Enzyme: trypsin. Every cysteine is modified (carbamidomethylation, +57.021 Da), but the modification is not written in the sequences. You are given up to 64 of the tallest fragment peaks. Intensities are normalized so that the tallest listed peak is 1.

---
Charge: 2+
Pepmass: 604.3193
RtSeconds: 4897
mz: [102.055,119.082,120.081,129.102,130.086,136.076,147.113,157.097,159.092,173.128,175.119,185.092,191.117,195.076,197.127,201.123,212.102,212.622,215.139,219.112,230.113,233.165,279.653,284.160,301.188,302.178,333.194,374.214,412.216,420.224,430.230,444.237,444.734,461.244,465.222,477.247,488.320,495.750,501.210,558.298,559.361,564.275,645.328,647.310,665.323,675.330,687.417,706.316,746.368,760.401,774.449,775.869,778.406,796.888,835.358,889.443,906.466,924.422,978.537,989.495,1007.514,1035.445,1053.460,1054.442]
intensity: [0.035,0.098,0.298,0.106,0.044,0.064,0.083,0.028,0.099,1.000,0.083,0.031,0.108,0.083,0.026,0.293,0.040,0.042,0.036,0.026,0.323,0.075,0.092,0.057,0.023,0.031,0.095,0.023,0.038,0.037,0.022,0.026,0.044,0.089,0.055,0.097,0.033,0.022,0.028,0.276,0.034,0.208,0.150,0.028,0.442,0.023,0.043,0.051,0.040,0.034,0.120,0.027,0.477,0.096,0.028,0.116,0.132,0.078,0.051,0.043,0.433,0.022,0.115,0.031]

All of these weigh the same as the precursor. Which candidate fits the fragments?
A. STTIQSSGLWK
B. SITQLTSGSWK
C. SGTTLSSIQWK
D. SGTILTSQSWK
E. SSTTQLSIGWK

Option B, SITQLTSGSWK.

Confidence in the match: 99%
Labelled peaks: y1-H2O at 129.10; y1-NH3 at 130.09; y1 at 147.11; immonium W at 159.09; a2 at 173.13; internal-IT-H2O at 197.13; b2 at 201.12; internal-TQ-H2O at 212.10; internal-IT at 215.14; internal-TQ at 230.11; b3-H2O at 284.16; y2 at 333.19; b4-H2O at 412.22; y3 at 420.22; b4 at 430.23; y8-H2O^2 at 444.73; y4 at 477.25; y9-NH3^2 at 495.75; y5 at 564.28; y6-H2O at 647.31; y6 at 665.32; y7-H2O at 760.40; y7 at 778.41; y8-NH3 at 889.44; y8 at 906.47; y9-H2O at 989.50; y9 at 1007.51
Probably co-isolated: ETGFSQASLLR (2+), giving y1 at 175.12; y4 at 488.32; y6 at 687.42; y7 at 774.45; y9 at 978.54